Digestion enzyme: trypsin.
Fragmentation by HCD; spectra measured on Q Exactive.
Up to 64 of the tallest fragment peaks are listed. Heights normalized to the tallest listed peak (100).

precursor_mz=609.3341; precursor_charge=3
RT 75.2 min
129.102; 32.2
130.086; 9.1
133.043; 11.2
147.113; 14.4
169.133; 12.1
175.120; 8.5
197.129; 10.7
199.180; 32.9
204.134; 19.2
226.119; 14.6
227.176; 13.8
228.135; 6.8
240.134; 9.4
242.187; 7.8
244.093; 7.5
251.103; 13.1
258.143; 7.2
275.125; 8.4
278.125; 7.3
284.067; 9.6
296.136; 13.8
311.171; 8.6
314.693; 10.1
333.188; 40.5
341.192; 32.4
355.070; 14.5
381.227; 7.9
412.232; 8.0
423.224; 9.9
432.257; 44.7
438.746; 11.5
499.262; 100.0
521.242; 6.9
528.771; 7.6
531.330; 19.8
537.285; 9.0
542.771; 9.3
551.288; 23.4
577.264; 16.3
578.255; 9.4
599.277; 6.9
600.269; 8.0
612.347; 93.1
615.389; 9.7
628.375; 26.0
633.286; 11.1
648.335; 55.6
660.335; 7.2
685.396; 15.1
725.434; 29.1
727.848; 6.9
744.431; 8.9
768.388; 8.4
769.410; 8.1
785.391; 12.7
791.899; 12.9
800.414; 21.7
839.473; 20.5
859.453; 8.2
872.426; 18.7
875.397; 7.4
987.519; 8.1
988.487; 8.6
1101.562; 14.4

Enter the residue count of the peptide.
A total of 16 residues.

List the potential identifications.
ILKM[Oxidation]LEDQNLISAHGK, very strong

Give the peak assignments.
  129.102 y1-H2O
  130.086 y1-NH3
  147.113 y1
  169.133 b3-H2O^2+
  199.180 a2
  204.134 y2
  227.176 b2
  228.135 internal NL
  242.187 internal LK
  244.093 internal DQ
  278.125 internal SAH-H2O
  296.136 internal SAH
  341.192 y3
  412.232 y4
  499.262 y5
  542.771 b9-NH3^2+
  551.288 b9^2+
  612.347 y6
  615.389 b5
  725.434 y7
  727.848 y13-NH3^2+
  744.431 b6
  791.899 y14-NH3^2+
  800.414 y14^2+
  839.473 y8
  859.453 b7
  987.519 b8
  1101.562 b9

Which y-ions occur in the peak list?
y1, y2, y3, y4, y5, y6, y7, y8 and y14.

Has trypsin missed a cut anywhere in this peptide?
n = 1; after K3.